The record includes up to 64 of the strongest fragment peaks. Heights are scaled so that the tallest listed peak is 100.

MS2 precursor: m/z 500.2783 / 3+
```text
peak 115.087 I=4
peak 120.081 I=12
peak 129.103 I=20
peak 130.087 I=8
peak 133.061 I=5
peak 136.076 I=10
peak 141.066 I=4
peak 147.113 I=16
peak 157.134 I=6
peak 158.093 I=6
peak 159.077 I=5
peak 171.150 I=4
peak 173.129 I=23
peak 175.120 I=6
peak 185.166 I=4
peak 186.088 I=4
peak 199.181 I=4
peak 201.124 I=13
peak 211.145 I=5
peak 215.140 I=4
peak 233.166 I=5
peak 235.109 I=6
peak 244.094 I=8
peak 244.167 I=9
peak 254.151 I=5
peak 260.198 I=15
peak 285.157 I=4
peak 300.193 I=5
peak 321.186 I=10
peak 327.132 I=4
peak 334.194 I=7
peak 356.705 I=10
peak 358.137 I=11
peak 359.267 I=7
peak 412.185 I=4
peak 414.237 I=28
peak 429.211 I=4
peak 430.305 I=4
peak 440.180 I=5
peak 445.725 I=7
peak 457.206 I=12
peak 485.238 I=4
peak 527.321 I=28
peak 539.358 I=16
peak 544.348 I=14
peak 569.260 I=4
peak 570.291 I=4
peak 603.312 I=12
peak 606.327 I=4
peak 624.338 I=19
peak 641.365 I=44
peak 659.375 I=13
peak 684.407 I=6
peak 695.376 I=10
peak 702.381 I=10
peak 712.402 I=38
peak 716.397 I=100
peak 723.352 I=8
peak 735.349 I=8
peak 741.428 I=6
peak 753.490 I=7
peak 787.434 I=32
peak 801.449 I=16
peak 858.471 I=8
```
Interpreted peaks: y1 +K = 147.113 | y2 +I = 260.198 | y3 +V = 359.267 | y4 +A = 430.305 | y5 +N = 544.348 | y6 +D = 659.375 | y7 +G = 716.397 | y8 +A = 787.434 | y9 +A = 858.471 | b4 = 414.237 | b5 +L = 527.321 | b6 +N = 641.365 | b6++ = 321.186 | b7 +A = 712.402 | b7++ = 356.705 | y1-H2O = 129.103 | y1-NH3 = 130.087 | b2-NH3 = 211.145 | b6-NH3 = 624.338 | b7-NH3 = 695.376 | a7 = 684.407 | int NA-CO = 158.093 | int NA = 186.088 | int AGD = 244.094 | int NAV = 285.157 | int AGDN = 358.137
Best candidate: KVDALNAAGDNAVIK (confidence 0.99)
Mods: none
Mass error: -1.4 ppm
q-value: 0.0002
Order not fixed by the main ion series: K1-A4

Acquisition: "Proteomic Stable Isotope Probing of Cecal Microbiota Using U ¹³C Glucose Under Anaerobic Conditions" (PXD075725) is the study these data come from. The sample: organism: mouse cecal microbiota; treatment: 100% U-13C glucose labelling; medium: deoxygenated M9 medium with 0.3 g/L sodium thioglycolate; setting: anaerobic incubation. Digested with trypsin. The peptide ions were fragmented by HCD; the mass spectrometer was Orbitrap Fusion Lumos.